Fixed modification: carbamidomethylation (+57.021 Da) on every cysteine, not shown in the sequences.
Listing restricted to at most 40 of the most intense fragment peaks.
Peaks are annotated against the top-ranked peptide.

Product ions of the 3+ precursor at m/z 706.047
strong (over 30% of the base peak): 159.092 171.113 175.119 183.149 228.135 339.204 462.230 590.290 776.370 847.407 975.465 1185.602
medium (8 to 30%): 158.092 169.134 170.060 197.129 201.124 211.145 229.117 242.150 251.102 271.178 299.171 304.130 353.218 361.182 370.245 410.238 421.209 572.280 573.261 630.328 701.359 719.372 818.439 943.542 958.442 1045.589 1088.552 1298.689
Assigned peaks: y1 +R (175.12), y3 +AD (361.18), y4 +T (462.23), y5 +Q (590.29), y6 +W (776.37), y7 +A (847.41), y8 +Q (975.47), y9 +I (1088.55), y10 +P (1185.60), y11 +L (1298.69), b2 +LG (171.11), b3 +Q (299.17), b7 (719.37), b8 +V (818.44), y1-NH3 (158.09), y5-H2O (572.28), y5-NH3 (573.26), y8-NH3 (958.44), b7-H2O (701.36), a3 (271.18), int LP-CO (183.15), int LP (211.15), int QV (228.14), int IQ (242.15), int SY (251.10), int PIQ (339.20), int PIQA (410.24), int VASY (421.21), imm W (159.09)
Peptide: LGQVASYVLPIQAWQTADR
How sure: 0.99
Calculated mass: 2115.1113 Da
Share of listed intensity explained: 85%
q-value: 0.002
Protein match: Uncharacterized conserved protein, DUF2126 family (SAMN04488557_3179, A0A1I7NS88)
Observed mass: 2115.119 Da
Termini: one end was not made by the enzyme
Residues whose order the peaks leave open: L1-G2, V4-Y7, A17-D18

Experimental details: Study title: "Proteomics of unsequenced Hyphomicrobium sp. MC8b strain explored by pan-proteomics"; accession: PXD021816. The sample under study is from Hyphomicrobium sp. MC8b. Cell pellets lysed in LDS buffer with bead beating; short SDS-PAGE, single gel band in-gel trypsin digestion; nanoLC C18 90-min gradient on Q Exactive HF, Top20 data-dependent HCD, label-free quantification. Experimental condition: strain: MC8b; material: cells; medium: mineral minimal medium; time: exponential phase; genome: PRJEB40967. The proteins were cleaved with trypsin. MS used: Q Exactive HF.